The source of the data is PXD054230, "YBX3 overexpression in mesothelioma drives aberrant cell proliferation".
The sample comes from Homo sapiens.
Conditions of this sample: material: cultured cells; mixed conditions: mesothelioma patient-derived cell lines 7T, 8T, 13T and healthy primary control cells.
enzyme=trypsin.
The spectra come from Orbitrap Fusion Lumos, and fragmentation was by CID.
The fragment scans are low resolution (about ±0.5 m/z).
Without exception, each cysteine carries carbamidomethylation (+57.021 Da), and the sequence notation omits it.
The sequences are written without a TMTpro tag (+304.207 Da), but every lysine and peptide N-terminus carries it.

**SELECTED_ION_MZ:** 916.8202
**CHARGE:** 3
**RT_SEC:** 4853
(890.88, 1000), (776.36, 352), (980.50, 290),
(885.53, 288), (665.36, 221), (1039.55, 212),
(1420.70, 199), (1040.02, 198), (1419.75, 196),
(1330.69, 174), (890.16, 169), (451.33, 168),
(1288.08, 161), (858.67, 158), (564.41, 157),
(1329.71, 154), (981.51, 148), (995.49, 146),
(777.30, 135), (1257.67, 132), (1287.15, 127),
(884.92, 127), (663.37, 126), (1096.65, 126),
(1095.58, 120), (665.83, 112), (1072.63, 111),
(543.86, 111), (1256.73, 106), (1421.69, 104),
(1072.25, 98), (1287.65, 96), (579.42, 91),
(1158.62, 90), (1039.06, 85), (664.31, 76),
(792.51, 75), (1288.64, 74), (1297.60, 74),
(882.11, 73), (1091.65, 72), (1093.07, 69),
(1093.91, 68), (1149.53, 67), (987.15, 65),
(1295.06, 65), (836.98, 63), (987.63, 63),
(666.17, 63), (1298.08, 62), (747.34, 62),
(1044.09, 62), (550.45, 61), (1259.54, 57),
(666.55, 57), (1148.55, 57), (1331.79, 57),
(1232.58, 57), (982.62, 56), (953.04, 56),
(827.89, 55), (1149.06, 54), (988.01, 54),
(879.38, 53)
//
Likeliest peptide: NEDIPNVAVYPHN(deam)GMIDLK, 98%
PTMs: deamidation on N13 | Mass error: -2.2 ppm | Explained intensity: 37% | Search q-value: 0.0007 | Protein: Sodium/potassium-transporting ATPase subunit beta-3 (ATP1B3, P54709) | Location: 195-213 | Species: Homo sapiens | Stretches of unproven order: N1-D3, P5-V7, G14-M15, I16-D17
Assigned peaks: y1+ 451.33 | b7++ 543.86 | y2+ 564.41 | b8++ 579.42 | b3+ 663.37 | y9++ 665.36 | b4+ 776.36 | b4+ isotope 777.30 | y4+ 792.51 | b13++ 884.92 | y6+ 980.50 | y6+ isotope 981.51 | y15++ 987.15 | b17++ 1093.07 | y7+ 1095.58 | b18++ 1149.53 | y8+ 1232.58 | b9+ 1256.73 | y9+ 1329.71 | b10+ 1419.75 | b10+ isotope 1420.70